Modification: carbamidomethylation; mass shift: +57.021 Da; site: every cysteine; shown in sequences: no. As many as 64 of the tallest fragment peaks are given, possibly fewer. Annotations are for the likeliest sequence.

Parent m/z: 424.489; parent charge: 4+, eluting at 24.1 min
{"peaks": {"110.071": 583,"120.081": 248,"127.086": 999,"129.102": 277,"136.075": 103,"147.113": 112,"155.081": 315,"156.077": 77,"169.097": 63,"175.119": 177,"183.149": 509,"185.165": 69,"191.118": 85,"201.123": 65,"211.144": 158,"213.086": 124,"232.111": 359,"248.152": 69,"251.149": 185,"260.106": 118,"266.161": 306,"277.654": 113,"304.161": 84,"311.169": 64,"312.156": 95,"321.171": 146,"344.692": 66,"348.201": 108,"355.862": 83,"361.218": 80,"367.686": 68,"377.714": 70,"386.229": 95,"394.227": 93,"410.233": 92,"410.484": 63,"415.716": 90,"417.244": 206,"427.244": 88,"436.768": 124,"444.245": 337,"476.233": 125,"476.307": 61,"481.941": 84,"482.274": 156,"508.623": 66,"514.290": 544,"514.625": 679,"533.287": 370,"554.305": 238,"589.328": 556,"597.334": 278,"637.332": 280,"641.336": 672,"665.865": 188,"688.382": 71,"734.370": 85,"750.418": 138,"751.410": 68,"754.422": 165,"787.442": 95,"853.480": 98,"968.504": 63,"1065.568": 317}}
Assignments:
127.09: a2
514.63: y13^3 isotope
641.34: y5
110.07: immonium H
514.29: y13^3
183.15: internal PL-CO
533.29: y9^2
444.25: y11^3
1065.57: y9
155.08: b2
266.16: internal HK
597.33: y10^2
554.31: y4
417.24: y3
665.87: y11^2
251.15: internal LH
175.12: y1
754.42: y6
211.14: internal PL
321.17: y5^2
213.09: internal PD
277.65: y4^2
348.20: internal PLH
853.48: y7
312.16: internal PDV
410.23: y14^4
427.24: y7^2
304.16: y2
481.94: y12^3
355.86: y9^3
688.38: internal PLHKPD
377.71: y6^2
201.12: internal IS
410.48: y14^4 isotope
968.50: y8
Leading candidate: GPPLHKPDVISHLER (secure, 99%)
PTMs: none
Elemental formula: C76H123N23O21
Explained intensity: 69%
Bonds covered: 14 of 14
Neutral mass: 1693.927 Da
Specificity: one end was not made by the enzyme
Order not shown by the fragments: none

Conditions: Synthetic tryptic peptide pools, 1 h LC gradient, Orbitrap Fusion Lumos, DDA with HCD, ion trap CID, ETD fragmentation methods. The sample: run type: standard; material: synthetic tryptic peptide pool. Fragmentation = HCD. Origin: chemical peptide synthesis.